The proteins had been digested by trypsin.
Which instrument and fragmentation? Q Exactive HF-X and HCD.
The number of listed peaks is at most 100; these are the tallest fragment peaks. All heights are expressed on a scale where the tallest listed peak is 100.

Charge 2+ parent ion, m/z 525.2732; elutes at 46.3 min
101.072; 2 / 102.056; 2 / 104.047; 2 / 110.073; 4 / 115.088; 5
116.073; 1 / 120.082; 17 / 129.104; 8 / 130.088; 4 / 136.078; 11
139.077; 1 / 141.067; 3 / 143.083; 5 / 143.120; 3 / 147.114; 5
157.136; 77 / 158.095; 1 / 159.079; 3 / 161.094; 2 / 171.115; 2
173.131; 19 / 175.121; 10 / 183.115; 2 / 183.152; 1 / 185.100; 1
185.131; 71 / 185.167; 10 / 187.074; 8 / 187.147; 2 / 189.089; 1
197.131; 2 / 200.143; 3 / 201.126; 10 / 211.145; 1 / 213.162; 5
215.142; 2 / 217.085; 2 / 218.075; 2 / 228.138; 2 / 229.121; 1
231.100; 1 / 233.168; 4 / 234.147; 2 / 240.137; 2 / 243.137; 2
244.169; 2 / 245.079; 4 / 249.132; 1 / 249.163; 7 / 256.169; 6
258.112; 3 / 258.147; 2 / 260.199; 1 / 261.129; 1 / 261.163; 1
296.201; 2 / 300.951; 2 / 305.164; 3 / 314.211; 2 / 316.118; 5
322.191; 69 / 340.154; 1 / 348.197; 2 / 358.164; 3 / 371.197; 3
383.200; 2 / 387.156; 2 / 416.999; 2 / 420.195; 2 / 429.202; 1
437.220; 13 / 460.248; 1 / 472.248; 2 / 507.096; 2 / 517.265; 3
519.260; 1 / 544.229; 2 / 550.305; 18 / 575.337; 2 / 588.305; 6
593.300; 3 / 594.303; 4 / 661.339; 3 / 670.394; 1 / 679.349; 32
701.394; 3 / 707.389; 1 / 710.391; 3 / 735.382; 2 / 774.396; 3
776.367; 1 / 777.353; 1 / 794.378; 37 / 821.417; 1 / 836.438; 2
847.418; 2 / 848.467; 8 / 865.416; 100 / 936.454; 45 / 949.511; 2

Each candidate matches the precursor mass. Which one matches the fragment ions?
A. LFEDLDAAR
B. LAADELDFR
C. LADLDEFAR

B: LAADELDFR. b and y ions that find a matching peak: 3 for A, 11 for B and 4 for C.

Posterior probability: 99%
Interpreted peaks: [(175.121, "y1"), (322.191, "y2"), (437.220, "y3"), (550.305, "y4"), (679.349, "y5"), (794.378, "y6"), (865.416, "y7"), (936.454, "y8"), (185.131, "b2"), (256.169, "b3"), (371.197, "b4"), (158.095, "y1-NH3"), (305.164, "y2-NH3"), (420.195, "y3-NH3"), (661.339, "y5-H2O"), (776.367, "y6-H2O"), (777.353, "y6-NH3"), (157.136, "a2"), (115.088, "internal-AA-CO"), (143.083, "internal-AA"), (159.079, "internal-AD-CO"), (187.074, "internal-AD"), (201.126, "internal-LD-CO"), (215.142, "internal-EL-CO"), (217.085, "internal-DE-CO"), (229.121, "internal-LD"), (243.137, "internal-EL"), (245.079, "internal-DE"), (258.112, "internal-AAD"), (316.118, "internal-ADE"), (340.154, "internal-DEL-H2O"), (358.164, "internal-DEL"), (387.156, "internal-AADE"), (429.202, "internal-ADEL"), (102.056, "immonium E"), (120.082, "immonium F")]